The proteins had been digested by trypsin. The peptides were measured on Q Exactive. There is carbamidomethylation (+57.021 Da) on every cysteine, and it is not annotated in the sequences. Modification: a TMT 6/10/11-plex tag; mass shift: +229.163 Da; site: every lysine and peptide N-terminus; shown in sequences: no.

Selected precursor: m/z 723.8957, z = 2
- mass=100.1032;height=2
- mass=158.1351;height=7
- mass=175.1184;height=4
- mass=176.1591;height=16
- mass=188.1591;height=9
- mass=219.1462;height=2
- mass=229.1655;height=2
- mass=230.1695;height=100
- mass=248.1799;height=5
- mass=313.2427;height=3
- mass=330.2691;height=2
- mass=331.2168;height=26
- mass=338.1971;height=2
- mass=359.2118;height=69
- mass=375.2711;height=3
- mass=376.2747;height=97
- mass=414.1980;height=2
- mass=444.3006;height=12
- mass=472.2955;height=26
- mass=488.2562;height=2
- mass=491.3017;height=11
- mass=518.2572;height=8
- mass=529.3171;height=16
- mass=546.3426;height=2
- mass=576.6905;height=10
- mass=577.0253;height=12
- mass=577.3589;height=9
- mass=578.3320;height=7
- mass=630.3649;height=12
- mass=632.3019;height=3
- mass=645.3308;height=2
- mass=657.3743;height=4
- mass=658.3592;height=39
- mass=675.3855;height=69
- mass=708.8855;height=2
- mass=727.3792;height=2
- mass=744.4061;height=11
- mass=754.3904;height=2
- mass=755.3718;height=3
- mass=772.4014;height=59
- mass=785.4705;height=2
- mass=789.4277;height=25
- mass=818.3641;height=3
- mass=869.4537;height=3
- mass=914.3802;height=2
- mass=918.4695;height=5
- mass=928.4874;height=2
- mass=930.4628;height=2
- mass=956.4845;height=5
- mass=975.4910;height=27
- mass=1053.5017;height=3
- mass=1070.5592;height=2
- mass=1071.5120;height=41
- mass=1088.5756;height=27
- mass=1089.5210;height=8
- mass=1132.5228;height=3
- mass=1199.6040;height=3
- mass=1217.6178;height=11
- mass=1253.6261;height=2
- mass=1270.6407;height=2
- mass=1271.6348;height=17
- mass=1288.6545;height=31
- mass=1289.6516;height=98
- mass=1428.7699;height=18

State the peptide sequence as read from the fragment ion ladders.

For the precursor at m/z 723.8957 in charge state 2+, the neutral mass is 1445.777 Da.

y fragments, read from the C-terminus, starting with one water and one proton (19.018):
y1 376.2747: +357.2569 = K(+229.16)
y2 491.3017: +115.0270 = D
y3 578.3320: +87.0303 = S
y4 675.3855: +97.0535 = P
y5 789.4277: +114.0422 = N
y6 918.4695: +129.0418 = E
y7 975.4910: +57.0215 = G
y8 1088.5756: +113.0846 = L/I
How far from the last y ion to MH+? 358.21 = E with the terminal +229.16

b series, read from the N-terminus, starting from a proton (1.007):
b1 359.2118: +358.2045 = E with the terminal +229.16
b2 472.2955: +113.0837 = L/I
b3 529.3171: +57.0216 = G
b4 658.3592: +129.0421 = E
b5 772.4014: +114.0422 = N
b6 869.4537: +97.0523 = P
b7 956.4845: +87.0308 = S
b8 1071.5120: +115.0275 = D
Step from the last b ion to MH+ less water: 357.26 = K(+229.16)

Spectrum assigned to ELGENPSDK (calc. 1445.777 Da). Caveat: nothing in these steps tells L from I.

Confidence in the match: 0.99
What each peak is:
230.1695  tag ion
331.2168  a1
338.1971  y4++
359.2118  b1
376.2747  y1
414.1980  int. LGEN
444.3006  a2
472.2955  b2
491.3017  y2
529.3171  b3
578.3320  y3
630.3649  a4
657.3743  y4-H2O
658.3592  b4
675.3855  y4
744.4061  a5
754.3904  b5-H2O
755.3718  b5-NH3
772.4014  b5
789.4277  y5
869.4537  b6
918.4695  y6
928.4874  a7
956.4845  b7
975.4910  y7
1053.5017  b8-H2O
1070.5592  y8-H2O
1071.5120  b8
1088.5756  y8